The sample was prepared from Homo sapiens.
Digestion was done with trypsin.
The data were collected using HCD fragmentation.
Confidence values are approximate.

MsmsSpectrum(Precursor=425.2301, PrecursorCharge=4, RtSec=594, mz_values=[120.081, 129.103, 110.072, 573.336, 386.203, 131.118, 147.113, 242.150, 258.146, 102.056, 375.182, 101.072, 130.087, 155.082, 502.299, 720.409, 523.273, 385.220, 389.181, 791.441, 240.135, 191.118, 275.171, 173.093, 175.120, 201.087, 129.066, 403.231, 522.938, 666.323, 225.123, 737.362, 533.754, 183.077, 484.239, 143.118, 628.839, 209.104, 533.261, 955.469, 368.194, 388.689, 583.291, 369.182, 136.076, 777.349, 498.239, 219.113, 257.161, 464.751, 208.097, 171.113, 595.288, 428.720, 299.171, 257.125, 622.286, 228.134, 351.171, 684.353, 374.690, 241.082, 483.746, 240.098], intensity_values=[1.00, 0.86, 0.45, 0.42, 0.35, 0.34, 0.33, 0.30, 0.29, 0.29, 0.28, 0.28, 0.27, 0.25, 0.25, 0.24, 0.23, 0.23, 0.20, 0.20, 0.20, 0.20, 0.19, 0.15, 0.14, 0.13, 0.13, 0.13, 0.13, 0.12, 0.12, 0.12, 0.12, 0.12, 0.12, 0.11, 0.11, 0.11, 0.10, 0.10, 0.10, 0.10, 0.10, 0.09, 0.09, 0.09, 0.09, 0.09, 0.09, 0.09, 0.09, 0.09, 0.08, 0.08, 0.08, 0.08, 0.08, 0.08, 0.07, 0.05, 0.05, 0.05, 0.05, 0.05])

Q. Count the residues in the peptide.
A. A total of 15 residues.

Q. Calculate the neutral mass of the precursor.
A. 1696.891 Da, which is the difference m/z − 1.00728 multiplied by 4.

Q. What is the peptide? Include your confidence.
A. LQAEEKAHAFAVQQK - confident, 99%

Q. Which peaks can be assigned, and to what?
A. 101.07 is Q immonium | 102.06 is E immonium | 110.07 is H immonium | 120.08 is F immonium | 129.10 is y1-H2O | 130.09 is y1-NH3 | 143.12 is int AV-CO | 147.11 is y1 | 171.11 is int AV | 173.09 is int AE-CO | 183.08 is int AE-H2O | 191.12 is int AF-CO | 201.09 is int AE | 209.10 is int AH | 219.11 is int AF | 225.12 is b2-NH3 | 228.13 is int VQ | 242.15 is b2 | 257.13 is int QQ | 257.16 is y2-H2O | 258.15 is y2-NH3 | 275.17 is y2 | 299.17 is int AVQ | 385.22 is y3-H2O | 386.20 is y3-NH3 | 403.23 is y3 | 464.75 is y8^2 | 502.30 is y4 | 573.34 is y5 | 628.84 is y11^2 | 684.35 is y12-H2O^2 | 720.41 is y6 | 791.44 is y7

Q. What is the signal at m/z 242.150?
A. Peak m/z 242.150 -> b2: the first 2 residues (LQ), charge 1+.

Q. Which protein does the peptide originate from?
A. Plectin (PLEC, Q15149), residues 2184 to 2198.

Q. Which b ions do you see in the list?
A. b2.